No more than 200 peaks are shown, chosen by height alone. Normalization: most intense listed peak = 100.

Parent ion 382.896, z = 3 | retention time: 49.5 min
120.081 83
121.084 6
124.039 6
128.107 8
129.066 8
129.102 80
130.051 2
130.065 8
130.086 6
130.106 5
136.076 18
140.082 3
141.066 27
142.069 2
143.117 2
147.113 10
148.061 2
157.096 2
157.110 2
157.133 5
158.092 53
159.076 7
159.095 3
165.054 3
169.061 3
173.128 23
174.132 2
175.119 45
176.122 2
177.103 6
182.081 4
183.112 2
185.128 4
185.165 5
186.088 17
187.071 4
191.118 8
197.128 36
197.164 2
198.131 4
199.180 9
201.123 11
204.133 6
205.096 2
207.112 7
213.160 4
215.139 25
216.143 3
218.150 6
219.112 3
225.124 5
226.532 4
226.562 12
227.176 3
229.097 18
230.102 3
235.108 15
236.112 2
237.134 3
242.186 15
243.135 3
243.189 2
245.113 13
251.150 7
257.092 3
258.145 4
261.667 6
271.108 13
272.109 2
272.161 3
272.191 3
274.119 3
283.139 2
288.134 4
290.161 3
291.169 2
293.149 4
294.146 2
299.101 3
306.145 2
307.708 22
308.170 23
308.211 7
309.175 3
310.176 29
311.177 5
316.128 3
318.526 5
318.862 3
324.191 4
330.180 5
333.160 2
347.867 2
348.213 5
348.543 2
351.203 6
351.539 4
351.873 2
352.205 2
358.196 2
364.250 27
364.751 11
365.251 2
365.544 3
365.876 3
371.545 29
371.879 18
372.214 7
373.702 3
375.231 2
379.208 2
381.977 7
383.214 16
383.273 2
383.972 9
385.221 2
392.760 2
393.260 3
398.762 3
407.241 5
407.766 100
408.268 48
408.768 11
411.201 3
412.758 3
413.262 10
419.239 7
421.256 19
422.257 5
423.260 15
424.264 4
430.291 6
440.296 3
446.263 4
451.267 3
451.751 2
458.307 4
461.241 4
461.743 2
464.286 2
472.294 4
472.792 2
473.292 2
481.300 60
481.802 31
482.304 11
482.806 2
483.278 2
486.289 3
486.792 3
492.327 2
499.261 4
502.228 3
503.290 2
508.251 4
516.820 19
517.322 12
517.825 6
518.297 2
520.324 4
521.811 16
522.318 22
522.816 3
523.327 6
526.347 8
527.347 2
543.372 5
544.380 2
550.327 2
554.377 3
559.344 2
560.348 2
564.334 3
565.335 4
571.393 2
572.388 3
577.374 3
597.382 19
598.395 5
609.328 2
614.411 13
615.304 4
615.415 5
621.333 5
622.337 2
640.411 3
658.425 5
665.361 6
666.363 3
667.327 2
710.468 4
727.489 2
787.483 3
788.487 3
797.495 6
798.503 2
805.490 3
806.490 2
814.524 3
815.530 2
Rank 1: NAFSIAIVRR
Reliability: 99%
Formula: C51H87N17O13
Calculated monoisotopic mass: 1145.6669 Da
Intensity explained: 48%
Cleavages seen: 8 of 9
From protein: CRISPR-associated protein, Cmr2 family (Ferpe_1536, H9UDL1)
Taxon: Fervidobacterium pennivorans
Measured neutral mass: 1145.666 Da
Order not fixed by the main ion series: V8-R9
Assignments:
| m/z | ion |
|---|---|
| 120.081 | imm F |
| 121.084 | imm F 13C |
| 157.110 | y1-H2O |
| 157.133 | IA-CO internal |
| 158.092 | a2 |
| 159.095 | a2 13C |
| 169.061 | b2-NH3 |
| 173.128 | SI-CO internal |
| 174.132 | SI-CO internal 13C |
| 175.119 | y1 |
| 176.122 | y1 13C |
| 183.112 | SI-H2O internal |
| 185.128 | IA internal |
| 185.165 | IV-CO internal |
| 186.088 | b2 |
| 191.118 | AF-CO internal |
| 201.123 | SI internal |
| 207.112 | FS-CO internal |
| 213.160 | IV internal |
| 219.112 | AF internal |
| 235.108 | FS internal |
| 236.112 | FS internal 13C |
| 272.161 | SIA internal |
| 272.191 | y4²⁺ |
| 288.134 | AFS-H2O internal |
| 306.145 | AFS internal |
| 307.708 | y5²⁺ |
| 308.211 | y5²⁺ 13C |
| 316.128 | b3-NH3 |
| 333.160 | b3 |
| 364.250 | y6²⁺ |
| 364.751 | y6²⁺ 13C |
| 365.251 | y6²⁺ 13C2 |
| 398.762 | y7-H2O²⁺ |
| 407.766 | y7²⁺ |
| 408.268 | y7²⁺ 13C |
| 408.768 | y7²⁺ 13C2 |
| 413.262 | y3-NH3 |
| 430.291 | y3 |
| 440.296 | AIVR internal |
| 472.294 | y8-H2O²⁺ |
| 472.792 | y8-H2O²⁺ 13C |
| 473.292 | y8-H2O²⁺ 13C2 |
| 481.300 | y8²⁺ |
| 481.802 | y8²⁺ 13C |
| 482.304 | y8²⁺ 13C2 |
| 482.806 | y8²⁺ 13C3 |
| 516.820 | y9²⁺ |
| 517.322 | y9²⁺ 13C |
| 517.825 | y9²⁺ 13C2 |
| 526.347 | y4-NH3 |
| 527.347 | y4-NH3 13C |
| 543.372 | y4 |
| 544.380 | y4 13C |
| 597.382 | y5-NH3 |
| 614.411 | y5 |
| 615.415 | y5 13C |
| 710.468 | y6-NH3 |
| 727.489 | y6 |
| 797.495 | y7-NH3 |
| 798.503 | y7-NH3 13C |
| 814.524 | y7 |
| 815.530 | y7 13C |

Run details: Species: Fervidobacterium pennivorans DSM 9078. The sample: strain: DSM 9078; genome: CP003260. The protein sample was treated with trypsin for digestion. The spectra were recorded on Orbitrap Exploris 480.